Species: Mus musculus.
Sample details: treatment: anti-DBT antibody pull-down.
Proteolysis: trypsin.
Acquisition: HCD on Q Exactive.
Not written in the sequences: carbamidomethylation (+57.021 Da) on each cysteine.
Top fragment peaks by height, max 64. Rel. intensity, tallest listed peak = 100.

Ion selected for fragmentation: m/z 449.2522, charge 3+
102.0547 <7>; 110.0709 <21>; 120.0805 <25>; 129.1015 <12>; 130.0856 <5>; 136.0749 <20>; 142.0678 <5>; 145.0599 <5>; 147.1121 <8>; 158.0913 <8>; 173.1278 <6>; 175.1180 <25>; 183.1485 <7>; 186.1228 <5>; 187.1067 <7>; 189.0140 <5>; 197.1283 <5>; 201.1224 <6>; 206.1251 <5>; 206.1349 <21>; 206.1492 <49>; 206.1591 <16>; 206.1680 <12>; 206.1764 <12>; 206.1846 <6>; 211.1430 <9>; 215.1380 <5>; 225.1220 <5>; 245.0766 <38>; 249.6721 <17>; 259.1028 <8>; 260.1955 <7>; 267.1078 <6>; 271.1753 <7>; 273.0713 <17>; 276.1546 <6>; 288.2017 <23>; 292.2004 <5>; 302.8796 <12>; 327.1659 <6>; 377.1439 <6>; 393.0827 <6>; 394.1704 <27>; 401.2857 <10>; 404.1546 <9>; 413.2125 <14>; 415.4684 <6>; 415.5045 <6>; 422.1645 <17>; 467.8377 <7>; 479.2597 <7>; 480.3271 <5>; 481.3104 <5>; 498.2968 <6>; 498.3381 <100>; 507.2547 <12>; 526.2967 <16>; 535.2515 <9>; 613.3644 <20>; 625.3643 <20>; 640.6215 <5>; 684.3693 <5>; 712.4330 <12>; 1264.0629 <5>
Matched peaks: 175.1180: y1+; 288.2017: y2+; 401.2857: y3+; 498.3381: y4+; 249.6721: y4++; 613.3644: y5+; 712.4330: y6+; 145.0599: b2+; 259.1028: b4+; 422.1645: b5+; 535.2515: b6+; 158.0913: y1-NH3+; 271.1753: y2-NH3+; 480.3271: y4-H2O+; 481.3104: y4-NH3+; 404.1546: b5-H2O+; 394.1704: a5+; 507.2547: a6+; 136.0749: Y immonium
Putative IDs:
#1 SGGGYIVVDPILR | 0.99
Modified residues: none; Backbone bonds with an ion: 10 of 12; Protein match: Glycogen debranching enzyme (Agl, F8VPN4); Location: 102-114; Taxon: Mus musculus